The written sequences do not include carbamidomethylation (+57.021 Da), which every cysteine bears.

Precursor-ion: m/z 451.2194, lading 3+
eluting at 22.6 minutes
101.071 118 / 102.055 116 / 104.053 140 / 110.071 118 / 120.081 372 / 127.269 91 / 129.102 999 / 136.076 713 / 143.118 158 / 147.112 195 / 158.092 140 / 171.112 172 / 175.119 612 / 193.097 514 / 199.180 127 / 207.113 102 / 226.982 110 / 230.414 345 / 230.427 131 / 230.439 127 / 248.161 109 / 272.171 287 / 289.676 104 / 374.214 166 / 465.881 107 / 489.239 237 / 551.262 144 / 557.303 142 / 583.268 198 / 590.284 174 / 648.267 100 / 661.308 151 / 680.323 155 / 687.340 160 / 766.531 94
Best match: SGKFMNPTDQAR
Conf.: 0.99
Modifications: none | Bond coverage: 6 of 11 | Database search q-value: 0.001 | Precursor neutral mass: 1350.636 Da | Residues whose order the peaks leave open: S1-M5, Q10-A11
Annotated peaks: 175.119 = y1; 374.214 = y3; 489.239 = y4; 590.284 = y5; 687.340 = y6; 551.262 = b5; 158.092 = y1-NH3; 101.071 = Q immonium; 104.053 = M immonium; 120.081 = F immonium

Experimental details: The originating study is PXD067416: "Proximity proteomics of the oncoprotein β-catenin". Derived from Homo sapiens. Protein digestion was performed with trypsin. Instrument: LTQ Orbitrap Velos (fragmentation by HCD).